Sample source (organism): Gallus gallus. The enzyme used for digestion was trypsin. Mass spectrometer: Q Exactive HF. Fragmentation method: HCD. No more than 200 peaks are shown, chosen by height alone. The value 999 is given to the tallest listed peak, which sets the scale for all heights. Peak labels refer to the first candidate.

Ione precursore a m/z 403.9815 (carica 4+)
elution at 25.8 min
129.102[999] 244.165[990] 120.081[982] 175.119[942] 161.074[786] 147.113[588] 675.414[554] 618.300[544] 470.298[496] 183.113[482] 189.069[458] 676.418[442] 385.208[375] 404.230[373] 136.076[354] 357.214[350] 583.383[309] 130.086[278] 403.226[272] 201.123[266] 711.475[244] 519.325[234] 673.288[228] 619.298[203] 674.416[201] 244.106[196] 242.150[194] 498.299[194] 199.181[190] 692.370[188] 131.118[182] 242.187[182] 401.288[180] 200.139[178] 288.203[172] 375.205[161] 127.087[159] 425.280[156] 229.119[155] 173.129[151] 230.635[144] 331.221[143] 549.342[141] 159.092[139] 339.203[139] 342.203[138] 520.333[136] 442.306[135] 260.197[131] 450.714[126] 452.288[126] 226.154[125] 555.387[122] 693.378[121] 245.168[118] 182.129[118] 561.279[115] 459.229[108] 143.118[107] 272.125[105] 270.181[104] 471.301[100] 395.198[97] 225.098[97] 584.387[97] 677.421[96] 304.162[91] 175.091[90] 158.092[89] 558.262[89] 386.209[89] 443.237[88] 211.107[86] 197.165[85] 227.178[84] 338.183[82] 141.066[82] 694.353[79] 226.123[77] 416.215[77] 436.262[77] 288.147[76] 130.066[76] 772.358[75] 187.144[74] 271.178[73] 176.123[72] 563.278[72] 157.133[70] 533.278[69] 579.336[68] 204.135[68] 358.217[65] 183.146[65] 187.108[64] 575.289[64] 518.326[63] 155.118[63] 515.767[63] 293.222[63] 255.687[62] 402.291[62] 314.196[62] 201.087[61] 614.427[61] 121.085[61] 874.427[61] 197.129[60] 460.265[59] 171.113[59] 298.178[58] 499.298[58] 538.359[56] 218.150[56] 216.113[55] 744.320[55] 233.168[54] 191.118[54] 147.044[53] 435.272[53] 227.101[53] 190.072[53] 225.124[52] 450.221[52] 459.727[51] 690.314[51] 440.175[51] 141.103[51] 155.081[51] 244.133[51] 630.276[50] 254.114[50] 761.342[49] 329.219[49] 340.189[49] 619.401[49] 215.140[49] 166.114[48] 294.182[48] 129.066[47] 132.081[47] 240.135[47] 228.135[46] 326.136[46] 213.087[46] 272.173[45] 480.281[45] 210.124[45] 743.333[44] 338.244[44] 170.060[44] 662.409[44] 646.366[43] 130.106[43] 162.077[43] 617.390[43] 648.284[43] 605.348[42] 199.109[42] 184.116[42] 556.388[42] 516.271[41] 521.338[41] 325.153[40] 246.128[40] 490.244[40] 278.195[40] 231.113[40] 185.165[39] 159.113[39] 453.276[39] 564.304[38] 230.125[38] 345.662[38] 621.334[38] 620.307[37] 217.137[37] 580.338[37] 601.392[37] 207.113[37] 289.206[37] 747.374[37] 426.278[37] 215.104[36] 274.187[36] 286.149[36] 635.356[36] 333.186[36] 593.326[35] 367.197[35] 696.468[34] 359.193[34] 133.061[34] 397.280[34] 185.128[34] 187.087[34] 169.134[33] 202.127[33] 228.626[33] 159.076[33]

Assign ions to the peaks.
175.119 -> y1, 331.221 -> y2, 166.114 -> y2(2+), 460.265 -> y3, 230.635 -> y3(2+), 575.289 -> y4, 288.147 -> y4(2+), 690.314 -> y5, 345.662 -> y5(2+), 395.198 -> y6(2+), 459.229 -> y7(2+), 515.767 -> y8(2+), 242.187 -> b2, 357.214 -> b3, 470.298 -> b4, 583.383 -> b5, 696.468 -> b6, 158.092 -> y1-17, 314.196 -> y2-17, 443.237 -> y3-17, 558.262 -> y4-17, 673.288 -> y5-17, 772.358 -> y6-17, 450.221 -> y7-18(2+), 450.714 -> y7-17(2+), 339.203 -> b3-18, 340.189 -> b3-17, 452.288 -> b4-18, 453.276 -> b4-17, 329.219 -> a3, 442.306 -> a4, 555.387 -> a5, 342.203 -> internal DIL, 176.123 -> y1 isotope, 358.217 -> b3 isotope, 459.727 -> y7(2+) isotope, 471.301 -> b4 isotope, 516.271 -> y8(2+) isotope, 556.388 -> a5 isotope, 584.387 -> b5 isotope

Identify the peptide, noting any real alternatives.
LKDILLQVDDERR
P(correct): 99%
Other candidates: none